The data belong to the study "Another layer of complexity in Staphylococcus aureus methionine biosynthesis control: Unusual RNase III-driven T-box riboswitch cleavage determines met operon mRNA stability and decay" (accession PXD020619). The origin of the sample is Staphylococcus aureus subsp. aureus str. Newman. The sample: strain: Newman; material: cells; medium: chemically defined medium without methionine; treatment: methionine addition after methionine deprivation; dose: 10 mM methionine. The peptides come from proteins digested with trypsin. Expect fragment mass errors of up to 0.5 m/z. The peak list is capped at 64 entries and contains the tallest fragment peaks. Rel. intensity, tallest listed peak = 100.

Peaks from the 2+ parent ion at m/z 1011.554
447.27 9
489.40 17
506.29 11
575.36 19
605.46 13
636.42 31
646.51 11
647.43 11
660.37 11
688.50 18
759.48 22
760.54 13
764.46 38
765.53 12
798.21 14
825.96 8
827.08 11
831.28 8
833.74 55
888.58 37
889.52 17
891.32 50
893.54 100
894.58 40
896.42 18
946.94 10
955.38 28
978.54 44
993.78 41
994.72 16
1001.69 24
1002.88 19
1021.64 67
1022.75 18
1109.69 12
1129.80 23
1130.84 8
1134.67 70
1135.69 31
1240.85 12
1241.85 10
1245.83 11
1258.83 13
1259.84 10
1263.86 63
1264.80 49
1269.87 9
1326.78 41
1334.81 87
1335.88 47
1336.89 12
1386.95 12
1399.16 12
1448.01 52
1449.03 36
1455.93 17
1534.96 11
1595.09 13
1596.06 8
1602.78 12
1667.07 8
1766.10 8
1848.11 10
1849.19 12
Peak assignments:
y4+: 489.40
b5+: 575.36
y5+: 636.42
b6+: 688.50
b7+: 759.48
b7+ iso1: 760.54
y6+: 764.46
y6+ iso1: 765.53
y13++: 798.21
y14++: 833.74
b8+: 888.58
b8+ iso1: 889.52
y15++: 891.32
y7+: 893.54
y7+ iso1: 894.58
y16++: 955.38
b9+: 1001.69
y8+: 1021.64
y8+ iso1: 1022.75
b10+: 1129.80
b10+ iso1: 1130.84
y9+: 1134.67
y9+ iso1: 1135.69
b11-H2O+: 1240.85
b11-H2O+ iso1: 1241.85
y10-H2O+: 1245.83
b11+: 1258.83
b11+ iso1: 1259.84
y10+: 1263.86
y10+ iso1: 1264.80
y11+: 1334.81
y11+ iso1: 1335.88
b12+: 1386.95
y12+: 1448.01
y12+ iso1: 1449.03
y13+: 1595.09
y13+ iso1: 1596.06
b16+: 1848.11
b16+ iso1: 1849.19
Hits:
- IKDAFLAELKEQFSQVR | firm
Elemental formula: C92H148N24O27 | Cleavages seen: 14 of 16